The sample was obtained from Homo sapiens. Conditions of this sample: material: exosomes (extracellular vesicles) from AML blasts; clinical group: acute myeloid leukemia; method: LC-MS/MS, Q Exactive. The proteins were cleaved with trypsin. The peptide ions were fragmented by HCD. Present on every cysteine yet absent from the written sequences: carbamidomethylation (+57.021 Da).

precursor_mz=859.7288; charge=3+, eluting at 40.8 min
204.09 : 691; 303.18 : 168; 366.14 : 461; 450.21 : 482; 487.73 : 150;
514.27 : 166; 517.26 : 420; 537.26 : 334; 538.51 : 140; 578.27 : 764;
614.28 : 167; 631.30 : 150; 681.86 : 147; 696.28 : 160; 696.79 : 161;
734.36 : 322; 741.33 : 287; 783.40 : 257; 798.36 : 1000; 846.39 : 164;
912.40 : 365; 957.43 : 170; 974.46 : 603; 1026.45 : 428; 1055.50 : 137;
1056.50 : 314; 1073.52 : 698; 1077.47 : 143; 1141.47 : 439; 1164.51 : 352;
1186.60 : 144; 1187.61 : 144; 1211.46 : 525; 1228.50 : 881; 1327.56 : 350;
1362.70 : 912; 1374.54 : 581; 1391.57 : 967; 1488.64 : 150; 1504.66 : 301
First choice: TSTNLNSQQVIYSDNNGYQM(ox)QR
Confidence: firm
Mods: oxidation on M20 | Calculated monoisotopic mass: 2576.1561 Da | Matched intensity: 79% | Bond coverage: 15 of 21 | Protein: Epididymis-specific alpha-mannosidase (MAN2B2, Q9Y2E5) | Taxon: Homo sapiens | Measured neutral mass: 2576.165 Da
Annotation: y(2) at 303.18 | y(3) at 450.21 | y(4)-CH4SO at 514.27 | b(5) at 517.26 | y(4) at 578.27 | b(6)-NH3 at 614.28 | b(6) at 631.30 | y(11)++ at 696.28 | y(11)++ M+1 at 696.79 | y(6)-CH4SO at 734.36 | y(5) at 741.33 | y(6) at 798.36 | b(8) at 846.39 | y(7) at 912.40 | b(9)-NH3 at 957.43 | b(9) at 974.46 | y(8) at 1026.45 | b(10)-H2O at 1055.50 | b(10)-NH3 at 1056.50 | b(10) at 1073.52 | y(9)-CH4SO at 1077.47 | y(9) at 1141.47 | y(10)-CH4SO at 1164.51 | b(11) at 1186.60 | b(11) M+1 at 1187.61 | y(10)-NH3 at 1211.46 | y(10) at 1228.50 | y(11)-CH4SO at 1327.56 | y(11)-NH3 at 1374.54 | y(11) at 1391.57 | y(12) at 1504.66